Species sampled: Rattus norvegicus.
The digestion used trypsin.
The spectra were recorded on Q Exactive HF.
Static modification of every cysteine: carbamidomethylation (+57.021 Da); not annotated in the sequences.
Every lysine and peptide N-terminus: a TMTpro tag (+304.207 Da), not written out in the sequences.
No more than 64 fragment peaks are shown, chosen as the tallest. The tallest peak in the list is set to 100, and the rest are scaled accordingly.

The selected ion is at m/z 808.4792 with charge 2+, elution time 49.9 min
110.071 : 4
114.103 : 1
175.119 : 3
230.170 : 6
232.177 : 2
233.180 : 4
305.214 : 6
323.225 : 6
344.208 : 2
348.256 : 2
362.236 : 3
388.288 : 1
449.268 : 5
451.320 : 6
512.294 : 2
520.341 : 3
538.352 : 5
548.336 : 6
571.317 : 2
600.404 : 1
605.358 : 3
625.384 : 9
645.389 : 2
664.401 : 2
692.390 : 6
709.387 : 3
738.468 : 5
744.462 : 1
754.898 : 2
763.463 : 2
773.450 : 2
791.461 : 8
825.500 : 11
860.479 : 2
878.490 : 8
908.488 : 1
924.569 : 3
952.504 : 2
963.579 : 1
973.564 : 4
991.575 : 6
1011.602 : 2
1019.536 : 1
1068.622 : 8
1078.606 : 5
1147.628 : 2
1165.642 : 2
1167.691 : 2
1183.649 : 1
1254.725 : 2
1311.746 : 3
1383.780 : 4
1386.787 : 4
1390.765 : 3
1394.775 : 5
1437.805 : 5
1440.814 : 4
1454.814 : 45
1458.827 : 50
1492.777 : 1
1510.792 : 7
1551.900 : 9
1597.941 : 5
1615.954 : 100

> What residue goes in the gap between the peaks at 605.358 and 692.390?
Here the gap is 87.032, a match for serine (S) with its residue mass of 87.032.

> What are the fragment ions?
mz,ion
451.320,y1+
538.352,y2+
625.384,y3+
738.468,y4+
825.500,y5+
924.569,y6+
1011.602,y7+
1068.622,y8+
1167.691,y9+
1254.725,y10+
362.236,b1+
449.268,b2+
548.336,b3+
605.358,b4+
692.390,b5+
791.461,b6+
878.490,b7+
991.575,b8+
1078.606,b9+
1165.642,b10+
773.450,b6-H2O+
860.479,b7-H2O+
973.564,b8-H2O+
1147.628,b10-H2O+
520.341,a3+
763.463,a6+
963.579,a8+
1615.954,p+
305.214,cleaved tag

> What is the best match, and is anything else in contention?
GSVGSVSLSSK
Posterior probability: 0.99

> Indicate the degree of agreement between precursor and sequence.
The calculated m/z equals 808.4792; accordingly, the error equals 0.0 ppm.